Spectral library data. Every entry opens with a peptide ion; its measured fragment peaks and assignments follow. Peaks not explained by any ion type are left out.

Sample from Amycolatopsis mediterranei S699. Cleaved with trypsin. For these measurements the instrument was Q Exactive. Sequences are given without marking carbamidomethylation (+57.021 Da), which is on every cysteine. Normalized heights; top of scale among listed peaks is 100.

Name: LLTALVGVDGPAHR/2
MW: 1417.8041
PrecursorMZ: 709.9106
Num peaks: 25
110.072 5 immonium H
173.092 4 internal TA
175.119 16 y1
185.128 5 internal AL
197.128 6 internal LT-H2O
199.180 23 a2
215.139 4 internal LT
227.175 24 b2
268.165 6 internal LTA-H2O
286.175 15 internal LTA
310.212 9 b3-H2O
328.221 9 b3
381.249 22 b4-H2O
399.259 23 b4
484.350 5 a5
494.331 5 b5-H2O
512.339 7 b5
537.287 57 y5
652.313 25 y6
751.386 15 y7
808.405 100 y8
907.473 57 y9
1020.550 24 y10
1091.577 14 y11
1192.634 24 y12
Reliability: 99%

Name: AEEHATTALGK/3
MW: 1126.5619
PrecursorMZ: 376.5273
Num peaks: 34
84.045 26 immonium E-H2O
84.081 58 immonium K-NH3
86.097 61 immonium L/I
102.055 45 immonium E
110.071 64 immonium H
129.102 69 y1-H2O
130.086 28 y1-NH3
147.113 40 y1
171.113 8 internal LG
173.092 72 a2
186.123 23 y2-H2O
187.107 9 y2-NH3
201.087 20 b2
204.134 100 y2
209.103 8 internal HA
239.114 7 internal EH-CO
249.098 27 internal EH-H2O
267.108 24 internal EH
317.218 34 y3
320.135 9 b6^2+
338.145 8 internal EHA
378.141 17 internal EEH-H2O
388.256 19 y4
396.152 14 internal EEH
399.726 19 y8^2+
439.196 8 a4
455.241 7 y9-H2O^2+
467.185 13 b4
489.301 17 y5
519.762 7 y10-H2O^2+
538.226 8 b5
590.354 17 y6
661.389 27 y7
722.306 13 b7-H2O
Reliability: 99%